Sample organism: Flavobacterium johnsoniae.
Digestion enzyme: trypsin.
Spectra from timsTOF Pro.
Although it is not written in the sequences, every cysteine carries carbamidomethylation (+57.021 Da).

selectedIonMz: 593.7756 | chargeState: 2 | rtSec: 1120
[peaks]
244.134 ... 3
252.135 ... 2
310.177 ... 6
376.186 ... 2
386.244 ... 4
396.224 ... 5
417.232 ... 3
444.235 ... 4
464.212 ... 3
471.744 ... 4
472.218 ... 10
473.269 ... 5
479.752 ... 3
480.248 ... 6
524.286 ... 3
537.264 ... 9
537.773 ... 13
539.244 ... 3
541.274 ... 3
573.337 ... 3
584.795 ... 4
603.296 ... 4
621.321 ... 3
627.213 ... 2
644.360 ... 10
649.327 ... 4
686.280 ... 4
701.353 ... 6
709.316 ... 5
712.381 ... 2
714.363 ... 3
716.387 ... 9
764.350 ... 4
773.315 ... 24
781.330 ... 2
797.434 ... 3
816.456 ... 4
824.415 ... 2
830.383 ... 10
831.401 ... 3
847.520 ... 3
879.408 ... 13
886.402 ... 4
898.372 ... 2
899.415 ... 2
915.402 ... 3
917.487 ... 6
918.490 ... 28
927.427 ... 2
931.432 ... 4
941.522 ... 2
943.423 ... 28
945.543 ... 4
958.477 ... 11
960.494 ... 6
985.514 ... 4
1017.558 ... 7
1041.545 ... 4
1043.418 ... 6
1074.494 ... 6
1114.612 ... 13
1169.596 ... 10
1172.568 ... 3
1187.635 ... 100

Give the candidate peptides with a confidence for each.
SGVGISM(+15.99)YNDK
Confidence: confident, 99%

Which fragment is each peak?
mz,ion
943.423,y8
773.315,y6
472.218,y8²⁺
709.316,y6-CH4SO
396.224,b5-H2O
886.402,y7
686.280,y5
539.244,y4
244.134,b3
376.186,y3